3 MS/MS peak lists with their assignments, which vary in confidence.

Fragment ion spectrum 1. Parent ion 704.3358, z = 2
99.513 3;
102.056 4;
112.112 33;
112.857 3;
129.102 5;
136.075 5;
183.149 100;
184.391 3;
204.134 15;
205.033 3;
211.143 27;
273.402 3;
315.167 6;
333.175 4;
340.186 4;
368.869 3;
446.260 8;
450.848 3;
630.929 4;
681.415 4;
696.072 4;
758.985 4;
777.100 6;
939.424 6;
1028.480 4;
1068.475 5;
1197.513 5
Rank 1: LPEEMNDM(diox)KIR 20%; alternatively LPEEM(diox)NDMKIR 15%
Identified fragments for the first candidate: immonium E (102.06), a2 (183.15), b2 (211.14), b3 (340.19), y7 (939.42), y8 (1068.48), y9 (1197.51)

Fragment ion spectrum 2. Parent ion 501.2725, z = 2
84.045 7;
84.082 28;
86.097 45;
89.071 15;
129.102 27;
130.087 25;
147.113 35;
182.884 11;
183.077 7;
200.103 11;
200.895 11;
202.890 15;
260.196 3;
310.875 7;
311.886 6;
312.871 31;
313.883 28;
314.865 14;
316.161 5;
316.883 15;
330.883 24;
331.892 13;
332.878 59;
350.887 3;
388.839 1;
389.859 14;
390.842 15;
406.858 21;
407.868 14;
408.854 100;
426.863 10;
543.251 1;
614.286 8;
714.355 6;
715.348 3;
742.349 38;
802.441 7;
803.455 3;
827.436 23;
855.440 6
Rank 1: (ac)-RNTEAQLK 50%
Identified fragments: immonium E-H2O (84.05), immonium K-NH3 (84.08), immonium L/I (86.10), y1-H2O (129.10), y1-NH3 (130.09), y1 (147.11), y2 (260.20), b4 (543.25), b5 (614.29), a6 (714.36), b6 (742.35), a7 (827.44), b7 (855.44)

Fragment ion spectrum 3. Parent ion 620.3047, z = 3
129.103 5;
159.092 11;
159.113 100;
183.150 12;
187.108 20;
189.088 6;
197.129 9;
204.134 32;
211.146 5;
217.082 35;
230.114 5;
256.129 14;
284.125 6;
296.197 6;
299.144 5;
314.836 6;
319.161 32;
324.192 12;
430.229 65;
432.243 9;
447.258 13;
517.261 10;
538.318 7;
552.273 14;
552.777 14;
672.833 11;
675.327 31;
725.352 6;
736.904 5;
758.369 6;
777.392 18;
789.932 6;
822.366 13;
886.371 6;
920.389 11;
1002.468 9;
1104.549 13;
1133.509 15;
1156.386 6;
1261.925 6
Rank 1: no confident match

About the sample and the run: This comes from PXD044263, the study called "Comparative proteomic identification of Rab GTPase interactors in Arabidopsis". Sample origin: Arabidopsis thaliana. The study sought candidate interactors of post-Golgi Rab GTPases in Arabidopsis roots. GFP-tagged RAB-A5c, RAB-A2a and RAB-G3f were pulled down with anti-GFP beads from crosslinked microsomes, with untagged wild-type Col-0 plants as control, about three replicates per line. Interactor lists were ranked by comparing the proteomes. Digestion enzyme: trypsin. Data were collected on Q Exactive.